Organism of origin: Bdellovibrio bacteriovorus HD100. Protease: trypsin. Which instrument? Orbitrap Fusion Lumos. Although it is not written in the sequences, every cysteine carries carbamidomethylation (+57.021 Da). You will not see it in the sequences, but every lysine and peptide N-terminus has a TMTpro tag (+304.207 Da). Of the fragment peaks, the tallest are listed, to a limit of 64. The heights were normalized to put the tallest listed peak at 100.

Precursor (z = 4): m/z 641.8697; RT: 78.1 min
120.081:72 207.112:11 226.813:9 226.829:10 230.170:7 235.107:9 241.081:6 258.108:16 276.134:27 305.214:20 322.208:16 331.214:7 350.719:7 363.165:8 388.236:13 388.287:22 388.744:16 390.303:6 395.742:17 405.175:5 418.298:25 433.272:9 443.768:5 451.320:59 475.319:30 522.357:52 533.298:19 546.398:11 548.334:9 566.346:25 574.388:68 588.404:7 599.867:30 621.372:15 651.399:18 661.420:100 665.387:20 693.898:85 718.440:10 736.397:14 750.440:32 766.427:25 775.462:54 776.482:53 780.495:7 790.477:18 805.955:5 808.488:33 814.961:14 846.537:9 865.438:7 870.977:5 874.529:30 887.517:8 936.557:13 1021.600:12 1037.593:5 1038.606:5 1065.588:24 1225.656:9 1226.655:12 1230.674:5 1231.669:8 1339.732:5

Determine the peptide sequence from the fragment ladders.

Charge 4+ and m/z 641.8697 put the neutral mass of the precursor at 2563.450 Da.

y ions read from the C-terminal end; the starting point is water plus a proton (19.018):
y1 451.320: +432.302 = K(+304.21)
y2 522.357: +71.037 = A
y3 651.399: +129.042 = E
y4 766.427: +115.028 = D
Subtract the last y ion from the whole peptide (MH+): 1798.03 = residues left unassigned

b ladder as read from the N-terminus, with a proton (1.007) as the base:
b1 418.298: +417.291 = L/I with the terminal +304.21
b2 475.319: +57.021 = G
b3 574.388: +99.069 = V
b4 661.420: +87.032 = S
b5 808.488: +147.068 = F
b7 1065.588: +257.100 = a gap (could be A + W, or C(+57.02) + P, or E + Q, in either order)

The complement of y 766.427 lies 733.45 from b 1065.588: residues left unassigned

Sequence with mass gaps: LGVSF{257.100}{733.45}DEAK. Any L could be I.

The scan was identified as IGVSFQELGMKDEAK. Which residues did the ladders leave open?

- QE: calculated 257.101, observed 257.100
- LGMK(tmtpro): calculated 733.448, observed 733.45
Total: 2563.450 Da calculated, 2563.450 Da from the precursor.

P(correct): 99%
Ion assignments: y1+ = 451.320, y2+ = 522.357, y3+ = 651.399, y4+ = 766.427, y5++ = 599.867, y6++ = 665.387, y7++ = 693.898, y8++ = 750.440, y9++ = 814.961, b1+ = 418.298, b2+ = 475.319, b3+ = 574.388, b4+ = 661.420, b5+ = 808.488, b7+ = 1065.588, y9-H2O++ = 805.955, b5-H2O+ = 790.477, a1+ = 390.303, a3+ = 546.398, a5+ = 780.495, a7+ = 1037.593, int(SF-CO) = 207.112, int(SF) = 235.107, int(QE) = 258.108, int(FQ) = 276.134, int(SFQ) = 363.165, int(FQE) = 405.175, int(KD) = 548.334, int(GMK) = 621.372, int(GMKD) = 736.397, imm F = 120.081, whole tag = 305.214, a7+ 13C = 1038.606